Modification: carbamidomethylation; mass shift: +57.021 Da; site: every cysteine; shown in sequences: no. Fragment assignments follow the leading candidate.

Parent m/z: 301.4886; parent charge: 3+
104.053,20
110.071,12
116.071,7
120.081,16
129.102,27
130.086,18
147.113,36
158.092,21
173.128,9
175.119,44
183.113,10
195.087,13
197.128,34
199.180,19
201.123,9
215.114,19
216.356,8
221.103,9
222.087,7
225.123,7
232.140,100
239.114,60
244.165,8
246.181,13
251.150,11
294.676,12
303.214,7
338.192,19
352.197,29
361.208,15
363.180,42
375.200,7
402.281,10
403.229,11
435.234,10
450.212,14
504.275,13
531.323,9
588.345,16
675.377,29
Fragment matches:
y1 +R 175.119
y2 +G 232.140
y3 +M 363.180
y4 +S 450.212
b2 +TH 239.114
b3 +L 352.197
y1-NH3 158.092
y2-NH3 215.114
b2-H2O 221.103
b4-H2O 435.234
int(HL) 251.150
immonium M 104.053
immonium H 110.071
Assignment: THLTSMGR
Confidence in the match: 99%
Mods: none; Theoretical neutral mass: 901.4440 Da; Precursor mass error: -0.0 ppm; Bonds covered: 6 of 7; Precursor neutral mass: 901.444 Da

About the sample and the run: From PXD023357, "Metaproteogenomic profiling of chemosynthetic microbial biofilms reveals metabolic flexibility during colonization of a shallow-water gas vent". Metaproteogenomic study of filamentous chemosynthetic microbial biofilms at a shallow-water CO2/H2S gas vent, comparing a young biofilm (grown 4 days on glass slides) with an established filament community on rocks. One sample of each stage was analysed by label-free metaproteomics, with metagenomes used for protein identification. Recorded for this sample: organism: microbial mat metagenome (Epsilon- and Gammaproteobacteria); material: filamentous microbial biofilm; setting: shallow-water marine gas vent, about 3 m depth; extract: total protein, Laemmli buffer and urea, in-gel trypsin digest; method: label-free nanoLC-MS/MS, C18, Q Exactive HF, data-dependent acquisition. The digesting enzyme was trypsin.